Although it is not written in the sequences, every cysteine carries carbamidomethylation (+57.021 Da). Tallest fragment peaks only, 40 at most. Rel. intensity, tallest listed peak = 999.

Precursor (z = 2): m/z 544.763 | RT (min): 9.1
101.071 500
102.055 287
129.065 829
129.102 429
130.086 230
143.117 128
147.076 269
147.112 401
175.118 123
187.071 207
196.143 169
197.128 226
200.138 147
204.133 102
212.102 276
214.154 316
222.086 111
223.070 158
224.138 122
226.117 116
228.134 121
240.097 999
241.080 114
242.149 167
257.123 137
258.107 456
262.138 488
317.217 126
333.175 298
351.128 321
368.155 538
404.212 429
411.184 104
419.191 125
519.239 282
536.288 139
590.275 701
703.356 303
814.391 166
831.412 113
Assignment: EQQIADAADK
Estimated confidence: almost certain
Molecular formula: C44H73N13O19 | Calculated monoisotopic mass: 1087.5146 Da | Share of listed intensity explained: 67% | Cleavages seen: 8 of 9
Ion assignments: [(101.071, "imm. Q"), (102.055, "a1"), (129.102, "y1-H2O"), (130.086, "y1-NH3"), (147.112, "y1"), (187.071, "int. AD"), (214.154, "int. QI-CO"), (240.097, "b2-H2O"), (241.080, "b2-NH3"), (242.149, "int. QI"), (257.123, "int. QQ"), (258.107, "b2"), (262.138, "y2"), (333.175, "y3"), (368.155, "b3-H2O"), (404.212, "y4"), (519.239, "y5"), (590.275, "y6"), (703.356, "y7"), (814.391, "y8-NH3"), (831.412, "y8")]

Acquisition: Protease used: trypsin. MS instrument: Q Exactive HF | fragmentation: HCD.